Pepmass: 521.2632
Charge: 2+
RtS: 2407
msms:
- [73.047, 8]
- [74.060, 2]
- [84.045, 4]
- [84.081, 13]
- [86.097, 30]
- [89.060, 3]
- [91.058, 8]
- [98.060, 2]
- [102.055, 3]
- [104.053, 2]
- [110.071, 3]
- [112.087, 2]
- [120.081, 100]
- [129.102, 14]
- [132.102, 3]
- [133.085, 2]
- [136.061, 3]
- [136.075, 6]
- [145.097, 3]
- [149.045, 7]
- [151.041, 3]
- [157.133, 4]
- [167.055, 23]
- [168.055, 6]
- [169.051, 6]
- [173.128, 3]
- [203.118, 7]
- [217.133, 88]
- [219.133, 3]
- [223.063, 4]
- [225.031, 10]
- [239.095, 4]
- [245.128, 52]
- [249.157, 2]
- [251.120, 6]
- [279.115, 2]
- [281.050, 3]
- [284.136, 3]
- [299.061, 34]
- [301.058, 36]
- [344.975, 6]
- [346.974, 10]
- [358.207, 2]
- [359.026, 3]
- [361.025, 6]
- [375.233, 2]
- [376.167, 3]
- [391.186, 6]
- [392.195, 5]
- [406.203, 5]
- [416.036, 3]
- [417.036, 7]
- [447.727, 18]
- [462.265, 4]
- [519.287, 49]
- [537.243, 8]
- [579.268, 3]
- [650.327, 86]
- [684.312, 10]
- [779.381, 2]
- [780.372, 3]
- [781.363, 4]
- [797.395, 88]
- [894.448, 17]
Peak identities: 132.102 y(1); 219.133 y(2); 375.233 y(3); 462.265 y(4); 519.287 y(5); 650.327 y(6); 797.395 y(7); 894.448 y(8); 447.727 y(8)²⁺; 245.128 b(2); 392.195 b(3); 358.207 y(3)-NH3; 779.381 y(7)-H2O; 780.372 y(7)-NH3; 217.133 a(2); 251.120 int. FM-CO; 279.115 int. FM; 376.167 int. PFM; 86.097 immonium L/I; 104.053 immonium M; 112.087 immonium R-NH3; 120.081 immonium F
Match: FPFMGSRSI (99%)
PTMs: none
Monoisotopic mass: 1040.5113 Da
Explained intensity: 65%
Bonds covered: 8 of 8
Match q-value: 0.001
From protein: Dihydropyrimidinase (DPYS, Q14117)
Position in protein: 72-80
Organism: Homo sapiens
Observed mass: 1040.512 Da
Stretches of unproven order: none

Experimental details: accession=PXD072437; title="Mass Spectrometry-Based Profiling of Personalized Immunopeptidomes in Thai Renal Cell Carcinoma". The biological material was derived from Homo sapiens. Tissue pulverised and lysed; HLA class I complexes immunopurified with W6/32 antibody on Protein G; peptides eluted in 10% acetic acid; offline RP-HPLC into 11 pooled fractions; nano LC-MS/MS on Q Exactive, label-free. Conditions of this sample: material: kidney tumour tissue; clinical group: renal cell carcinoma; extract: HLA class I immunopeptides (W6/32 immunoprecipitation); fraction: 6. The samples were not digested with a protease. For these measurements the instrument was Q Exactive HF.